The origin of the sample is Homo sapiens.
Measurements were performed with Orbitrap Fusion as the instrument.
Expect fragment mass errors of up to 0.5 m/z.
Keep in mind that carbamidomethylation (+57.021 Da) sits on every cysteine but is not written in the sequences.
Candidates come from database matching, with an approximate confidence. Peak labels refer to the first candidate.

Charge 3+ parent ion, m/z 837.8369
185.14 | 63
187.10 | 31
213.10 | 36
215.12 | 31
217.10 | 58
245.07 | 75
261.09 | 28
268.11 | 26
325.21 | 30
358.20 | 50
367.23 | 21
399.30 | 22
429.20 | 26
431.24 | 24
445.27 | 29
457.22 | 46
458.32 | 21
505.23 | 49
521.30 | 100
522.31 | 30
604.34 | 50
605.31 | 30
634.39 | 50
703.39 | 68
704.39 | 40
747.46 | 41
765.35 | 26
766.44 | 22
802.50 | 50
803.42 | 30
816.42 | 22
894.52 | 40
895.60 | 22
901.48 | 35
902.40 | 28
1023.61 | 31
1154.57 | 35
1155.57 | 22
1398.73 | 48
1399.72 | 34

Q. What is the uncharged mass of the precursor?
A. 2510.489 Da, from (m/z − 1.00728) × 3.

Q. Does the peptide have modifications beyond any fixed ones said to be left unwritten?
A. The answer is yes: a heavy SILAC label on K22.

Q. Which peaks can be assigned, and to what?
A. y3 (325.21), y5 (521.30), y5++ (261.09), y6 (634.39), y7 (747.46), y8 (894.52), y9 (1023.61), y10 (1154.57), y12 (1398.73), b2 (213.10), b4 (457.22), b7 (816.42), a2 (185.14), a4 (429.20), y5 isotope (522.31), y8 isotope (895.60), y10 isotope (1155.57), y12 isotope (1399.72)

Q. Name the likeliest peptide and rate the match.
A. LVPFLVFVVVPFMEFLLPVAVK(+8), confident

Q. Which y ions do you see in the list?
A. y3, y5, y6, y7, y8, y9, y10 and y12.

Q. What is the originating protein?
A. Mitochondrial proton/calcium exchanger protein (LETM1, O95202), residues 209 to 230.

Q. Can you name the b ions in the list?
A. b2, b4 and b7.